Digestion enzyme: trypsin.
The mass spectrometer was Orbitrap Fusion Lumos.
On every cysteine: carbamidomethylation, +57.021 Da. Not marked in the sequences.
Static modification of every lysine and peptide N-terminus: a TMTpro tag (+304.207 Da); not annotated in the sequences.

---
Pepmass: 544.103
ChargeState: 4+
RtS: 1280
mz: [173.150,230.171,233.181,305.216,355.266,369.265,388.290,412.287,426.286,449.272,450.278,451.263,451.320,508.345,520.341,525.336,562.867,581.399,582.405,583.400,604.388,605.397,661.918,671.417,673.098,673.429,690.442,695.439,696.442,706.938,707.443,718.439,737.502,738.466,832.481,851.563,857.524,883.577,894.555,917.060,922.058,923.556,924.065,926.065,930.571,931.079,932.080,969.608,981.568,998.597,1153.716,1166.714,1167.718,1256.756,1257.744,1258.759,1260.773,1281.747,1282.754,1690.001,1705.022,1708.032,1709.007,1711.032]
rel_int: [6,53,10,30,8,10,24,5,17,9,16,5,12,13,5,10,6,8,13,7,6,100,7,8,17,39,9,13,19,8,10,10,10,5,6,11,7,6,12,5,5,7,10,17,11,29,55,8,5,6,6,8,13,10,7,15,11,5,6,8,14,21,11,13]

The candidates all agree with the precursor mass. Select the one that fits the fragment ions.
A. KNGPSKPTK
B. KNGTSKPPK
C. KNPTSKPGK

C (KNPTSKPGK). Matched fragment ions of the b and y series: 5 for A, 5 for B and 9 for C.

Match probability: 99%
Interpreted peaks:
* 305.216 = whole tag
* 369.265 = b1^2+
* 426.286 = b2^2+
* 451.320 = y1
* 508.345 = y2
* 525.336 = b4^2+
* 562.867 = y5^2+
* 604.388 = y6-H2O^2+
* 605.397 = y3
* 661.918 = y7^2+
* 851.563 = b2